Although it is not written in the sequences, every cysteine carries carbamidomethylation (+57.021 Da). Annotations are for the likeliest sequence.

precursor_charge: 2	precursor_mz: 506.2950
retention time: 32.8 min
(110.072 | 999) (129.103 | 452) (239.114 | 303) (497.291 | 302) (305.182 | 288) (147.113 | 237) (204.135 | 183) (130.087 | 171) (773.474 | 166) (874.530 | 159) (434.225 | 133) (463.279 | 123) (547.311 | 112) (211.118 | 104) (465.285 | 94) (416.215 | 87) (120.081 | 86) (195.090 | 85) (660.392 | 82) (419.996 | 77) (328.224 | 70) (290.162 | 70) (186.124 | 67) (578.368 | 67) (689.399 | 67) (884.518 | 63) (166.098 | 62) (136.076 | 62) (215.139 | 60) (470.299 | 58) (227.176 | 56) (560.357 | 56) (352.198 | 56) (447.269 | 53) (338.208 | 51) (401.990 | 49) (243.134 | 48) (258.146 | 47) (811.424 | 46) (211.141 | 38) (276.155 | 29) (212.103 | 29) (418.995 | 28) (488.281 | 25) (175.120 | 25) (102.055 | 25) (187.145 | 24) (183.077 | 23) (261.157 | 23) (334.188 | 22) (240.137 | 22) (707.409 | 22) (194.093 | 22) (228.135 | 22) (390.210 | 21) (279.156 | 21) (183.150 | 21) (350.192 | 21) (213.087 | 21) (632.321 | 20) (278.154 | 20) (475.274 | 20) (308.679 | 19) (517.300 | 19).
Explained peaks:
Imm-H: 110.072
y1-H2O: 129.103
b2: 239.114
precursor-H2O++: 497.291
y3: 305.182
y1: 147.113
y2: 204.135
y1-NH3: 130.087
y7: 773.474
y8: 874.530
y4: 434.225
y5: 547.311
a2: 211.118
b4: 465.285
y4-H2O: 416.215
y6: 660.392
TLL internal: 328.224
y2-H2O: 186.124
b5: 578.368
b6-H2O: 689.399
TL internal: 215.139
LL internal: 227.176
b5-H2O: 560.357
b3: 352.198
b4-H2O: 447.269
IE internal: 243.134
Imm-E: 102.055
TL-CO internal: 187.145
b3-H2O: 334.188
b6: 707.409
Suggested sequence: HTLLIETGK (99%)
PTMs: none
Formula: C45H78N12O14
Monoisotopic mass: 1010.5760 Da
Precursor mass error: -0.6 ppm
Intensity explained: 77%
Protein: Uncharacterized protein (CD630_05900, Q189D3)
Residues whose order the peaks leave open: none

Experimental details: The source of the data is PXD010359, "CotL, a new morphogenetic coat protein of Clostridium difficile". Sampled organism(s): Clostridioides difficile 630. The study characterises CotL, a spore coat protein of Clostridioides difficile needed for assembly of the spore coat and exosporium. Shotgun proteomics of purified spores was used to identify spore proteins. Only one run, from strain 630 spores, is deposited here. Sample conditions: strain: 630; material: spores; extract: total spore proteins, urea 8 M. Protease: trypsin. The fragmentation method was HCD, and the measurements were made on Q Exactive HF.